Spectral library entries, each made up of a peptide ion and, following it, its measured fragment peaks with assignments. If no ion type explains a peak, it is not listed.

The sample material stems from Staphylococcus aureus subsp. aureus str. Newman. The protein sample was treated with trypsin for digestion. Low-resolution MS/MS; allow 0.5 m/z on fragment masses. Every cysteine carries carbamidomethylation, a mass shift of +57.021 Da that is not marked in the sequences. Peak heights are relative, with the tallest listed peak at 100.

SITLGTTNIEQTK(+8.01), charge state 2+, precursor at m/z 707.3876
{999.5, 100} <y(9)>
{607.3, 72} <y(11)++>
{698.3, 63} <parent-H2O++>
{942.5, 33} <y(8)>
{841.5, 32} <y(7)>
{513.2, 25} <y(4)>
{740.4, 23} <y(6)>
{1112.7, 19} <y(10)>
{397.2, 16} <b(4)-H2O>
{1158.7, 16} <b(11)>
{1213.5, 14} <y(11)>
{901.4, 14} <b(9)>
{1094.5, 13} <y(10)-H2O>
{302.1, 11} <b(3)>
{284.1, 11} <b(3)-H2O>
{626.2, 10} <y(5)>
{556.7, 9} <y(10)++>
{656.4, 8} <b(7)-H2O>
{1030.4, 7} <b(10)>
{883.5, 7} <b(9)-H2O>
{256.1, 7} <y(2)>
{555.4, 6} <b(6)-H2O>
{1195.7, 6} <y(11)-H2O>
{384.3, 6} <y(3)>
{454.2, 6} <b(5)-H2O>
{415.3, 5} <b(4)>
{1012.7, 5} <b(10)-H2O>
{573.3, 4} <b(6)>
{1140.7, 4} <b(11)-H2O>
{495.3, 4} <y(4)-H2O>
{367.2, 4} <y(3)-NH3>
{366.3, 4} <y(3)-H2O>
{1241.6, 3} <b(12)-H2O>
{1000.4, 3} <y(9) isotope>
{472.4, 3} <b(5)>
Assignment confidence: confident

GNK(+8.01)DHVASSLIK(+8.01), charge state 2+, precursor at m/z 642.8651
{633.6, 100} <parent-H2O++>
{557.2, 15} <b(11)-H2O++ or y(10)++>
{626.7, 11} <y(6)>
{862.7, 9} <y(8)>
{977.7, 8} <y(9)>
{1130.8, 6} <b(11)>
{1017.6, 5} <b(10)>
{423.3, 5} <b(4)>
{406.3, 3} <b(4)-NH3>
{268.2, 3} <y(2)>
{725.5, 2} <y(7)>
{1112.9, 2} <b(11)-H2O>
{1000.6, 2} <b(10)-NH3>
{730.5, 2} <b(7)>
Assignment confidence: confident

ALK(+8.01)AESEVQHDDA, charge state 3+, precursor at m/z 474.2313
{666.4, 100} <b(12)++>
{618.9, 53} <y(11)++>
{457.3, 47} <y(4)>
{585.3, 44} <y(5)>
{609.9, 26} <y(11)-H2O++>
{737.5, 25} <b(7)>
{684.4, 25} <y(6)>
{342.8, 23} <y(6)++>
{567.4, 12} <y(5)-H2O>
{360.3, 12} <b(7)-H2O++>
{185.1, 10} <b(2)>
{657.5, 9} <b(12)-H2O++>
{521.4, 8} <b(5)>
Assignment confidence: confident